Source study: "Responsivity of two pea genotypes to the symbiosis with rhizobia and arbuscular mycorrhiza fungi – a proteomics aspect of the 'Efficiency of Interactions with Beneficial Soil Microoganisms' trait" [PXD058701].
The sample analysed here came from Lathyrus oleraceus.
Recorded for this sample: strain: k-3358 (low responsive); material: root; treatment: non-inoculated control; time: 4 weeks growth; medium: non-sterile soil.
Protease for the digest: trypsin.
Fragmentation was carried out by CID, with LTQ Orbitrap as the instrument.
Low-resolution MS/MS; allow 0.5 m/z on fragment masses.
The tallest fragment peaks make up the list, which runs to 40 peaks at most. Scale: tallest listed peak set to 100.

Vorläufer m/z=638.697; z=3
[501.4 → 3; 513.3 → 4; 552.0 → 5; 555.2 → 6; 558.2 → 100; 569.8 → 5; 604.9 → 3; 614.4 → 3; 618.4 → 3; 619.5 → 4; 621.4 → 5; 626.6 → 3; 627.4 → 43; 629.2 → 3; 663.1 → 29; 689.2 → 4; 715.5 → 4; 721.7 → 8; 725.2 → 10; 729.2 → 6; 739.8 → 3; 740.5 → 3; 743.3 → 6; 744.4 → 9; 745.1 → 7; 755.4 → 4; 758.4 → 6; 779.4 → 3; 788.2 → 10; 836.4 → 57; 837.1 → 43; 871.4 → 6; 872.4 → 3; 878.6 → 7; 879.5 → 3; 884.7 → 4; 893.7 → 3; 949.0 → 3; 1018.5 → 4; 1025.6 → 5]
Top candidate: QNPSYSVLFYTIILKK (prob. 0.99)
Modified residues: none
Intensity explained: 56%
Bonds covered: 12 of 15
Measured neutral mass: 1913.069 Da
Residues whose order the peaks leave open: I13-K16
Ion assignments:
- y4, 501.4
- y8 2+, 513.3
- y14 3+, 558.2
- y9 2+, 569.8
- y5, 614.4
- y10 2+, 619.5
- y11 2+, 663.1
- y6, 715.5
- y12 2+, 744.4
- y13 2+, 788.2
- y14 2+, 836.4
- y7, 878.6
- y7 isotope, 879.5
- y15 2+, 893.7
- y8, 1025.6